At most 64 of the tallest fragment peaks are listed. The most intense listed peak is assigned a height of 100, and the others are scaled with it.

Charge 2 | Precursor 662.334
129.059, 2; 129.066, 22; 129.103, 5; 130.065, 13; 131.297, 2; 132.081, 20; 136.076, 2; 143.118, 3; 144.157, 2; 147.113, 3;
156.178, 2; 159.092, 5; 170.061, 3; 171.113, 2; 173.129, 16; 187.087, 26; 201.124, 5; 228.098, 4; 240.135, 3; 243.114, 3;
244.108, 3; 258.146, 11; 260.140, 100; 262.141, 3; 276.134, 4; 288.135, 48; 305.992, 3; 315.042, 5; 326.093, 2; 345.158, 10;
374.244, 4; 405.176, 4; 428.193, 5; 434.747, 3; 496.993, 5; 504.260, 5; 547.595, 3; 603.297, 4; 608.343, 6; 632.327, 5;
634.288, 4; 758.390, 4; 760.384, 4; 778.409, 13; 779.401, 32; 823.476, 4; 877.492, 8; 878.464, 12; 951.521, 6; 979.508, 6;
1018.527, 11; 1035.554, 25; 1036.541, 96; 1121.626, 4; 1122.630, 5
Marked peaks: 147.113 y1 +K, 262.141 y2 +N(deam), 504.260 y4 +EL, 632.327 y5 +Q, 779.401 y6 +F, 878.464 y7 +V, 979.508 y8 +T, 1036.541 y9 +G, 288.135 b2 +TW, 345.158 b3 +G, 129.103 y1-H2O, 1018.527 y9-H2O, 603.297 y10-NH3²⁺, 428.193 b4-H2O, 260.140 a2, 173.129 int(TV-CO), 201.124 int(TV), 240.135 int(GTV-H2O), 244.108 int(WG), 258.146 int(GTV), 276.134 int(FQ), 405.176 int(FQE), 159.092 imm W
Sequences that fit:
#1 TWGTVFQELN(deam)K (95%)
#2 TWGTVFQ(deam)ELNK (5%)
The peaks do not settle the modification site.
Intensity explained: 65%
Cleavages seen: 8 of 10
Organism: Homo sapiens
Order not fixed by the main ion series: T1-W2, E8-L9

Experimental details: Organism(s): Homo sapiens. The protease here was trypsin. How were the ions fragmented? By HCD.